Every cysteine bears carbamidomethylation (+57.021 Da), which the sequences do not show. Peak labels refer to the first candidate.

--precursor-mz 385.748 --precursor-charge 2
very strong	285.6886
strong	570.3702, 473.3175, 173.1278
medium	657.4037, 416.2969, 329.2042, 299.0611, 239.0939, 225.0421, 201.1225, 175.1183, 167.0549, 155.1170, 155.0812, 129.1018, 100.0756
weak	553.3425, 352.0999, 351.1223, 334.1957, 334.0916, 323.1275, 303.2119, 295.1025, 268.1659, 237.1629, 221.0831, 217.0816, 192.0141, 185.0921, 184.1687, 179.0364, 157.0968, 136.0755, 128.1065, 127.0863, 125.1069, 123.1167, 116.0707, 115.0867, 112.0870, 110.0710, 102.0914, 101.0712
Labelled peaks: 175.1183 = y1, 303.2119 = y2, 416.2969 = y3, 473.3175 = y4, 237.1629 = y4²⁺, 570.3702 = y5, 285.6886 = y5²⁺, 657.4037 = y6, 329.2042 = y6²⁺, 201.1225 = b2, 553.3425 = y5-NH3, 173.1278 = a2, 127.0863 = int(PG-CO), 155.0812 = int(PG), 157.0968 = int(SP-CO), 185.0921 = int(SP), 268.1659 = int(PGL), 112.0870 = imm(R-NH3)
Likeliest peptide: ISPGLKR
Est. probability: 65%
Other contenders: LSPGLKR (prob. 30%)
Neutral mass: 769.481 Da

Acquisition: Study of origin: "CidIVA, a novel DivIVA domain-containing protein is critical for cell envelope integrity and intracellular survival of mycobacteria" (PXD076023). The study examines the function of DivIVA-domain proteins of Mycobacterium smegmatis, here the interaction partners of Msm5083 in lipid biogenesis. Anti-FLAG immunoprecipitates from a strain expressing 3XFLAG-tagged Msm5083 and from a control strain carrying the empty 3XFLAG vector, both grown 12 h, were compared in four biological replicates each. Experimental condition: organism: Mycobacterium smegmatis; material: cell lysate immunoprecipitate; treatment: anti-FLAG pull-down; time: 12 h growth. The protease here was trypsin. Instrument: orbitrap, HCD.